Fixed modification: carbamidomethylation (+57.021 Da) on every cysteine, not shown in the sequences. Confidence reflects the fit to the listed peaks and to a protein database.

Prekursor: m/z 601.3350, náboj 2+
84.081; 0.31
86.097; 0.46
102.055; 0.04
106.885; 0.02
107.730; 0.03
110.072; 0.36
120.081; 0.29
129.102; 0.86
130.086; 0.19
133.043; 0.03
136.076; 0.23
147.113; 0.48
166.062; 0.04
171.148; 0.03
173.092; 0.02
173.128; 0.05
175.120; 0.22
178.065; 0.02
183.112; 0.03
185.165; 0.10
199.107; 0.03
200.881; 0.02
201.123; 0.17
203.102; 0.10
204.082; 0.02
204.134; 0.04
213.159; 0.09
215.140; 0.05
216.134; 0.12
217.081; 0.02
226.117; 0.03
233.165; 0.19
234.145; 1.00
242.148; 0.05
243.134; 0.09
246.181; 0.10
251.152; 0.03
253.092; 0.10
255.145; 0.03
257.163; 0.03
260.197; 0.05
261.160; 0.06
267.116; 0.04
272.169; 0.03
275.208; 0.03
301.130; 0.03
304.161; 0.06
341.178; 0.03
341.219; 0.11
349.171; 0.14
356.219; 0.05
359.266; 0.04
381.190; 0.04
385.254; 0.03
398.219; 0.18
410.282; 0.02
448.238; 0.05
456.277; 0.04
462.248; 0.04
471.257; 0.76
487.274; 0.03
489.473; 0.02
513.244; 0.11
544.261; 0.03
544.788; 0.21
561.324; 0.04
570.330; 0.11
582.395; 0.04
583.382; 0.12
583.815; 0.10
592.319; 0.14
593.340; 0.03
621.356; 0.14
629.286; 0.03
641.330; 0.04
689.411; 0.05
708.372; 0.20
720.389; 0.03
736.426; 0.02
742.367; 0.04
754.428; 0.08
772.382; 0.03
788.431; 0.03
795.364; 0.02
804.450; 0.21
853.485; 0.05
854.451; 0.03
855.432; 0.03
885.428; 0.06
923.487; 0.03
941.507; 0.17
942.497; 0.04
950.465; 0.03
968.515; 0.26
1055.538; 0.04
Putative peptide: LFHDKIVDSK (99%)
Mods: none
Elemental formula: C55H88N14O16
Calculated monoisotopic mass: 1200.6503 Da
Backbone bonds with an ion: 9 of 9
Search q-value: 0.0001
Order taken from the database: none
Fragment matches: 147.113 y1; 234.145 y2; 349.171 y3; 448.238 y4; 561.324 y5; 689.411 y6; 804.450 y7; 941.507 y8; 471.257 y8^2; 544.788 y9^2; 261.160 b2; 398.219 b3; 513.244 b4; 641.330 b5; 754.428 b6; 853.485 b7; 968.515 b8; 1055.538 b9; 129.102 y1-H2O; 130.086 y1-NH3; 216.134 y2-H2O; 923.487 y8-H2O; 462.248 y8-H2O^2; 736.426 b6-H2O; 233.165 a2; 592.319 parent-H2O^2; 185.165 internal IV-CO; 213.159 internal IV; 253.092 internal HD; 381.190 internal HDK; 84.081 immonium K-NH3; 86.097 immonium L/I; 110.072 immonium H; 120.081 immonium F

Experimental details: Digestion was done with trypsin.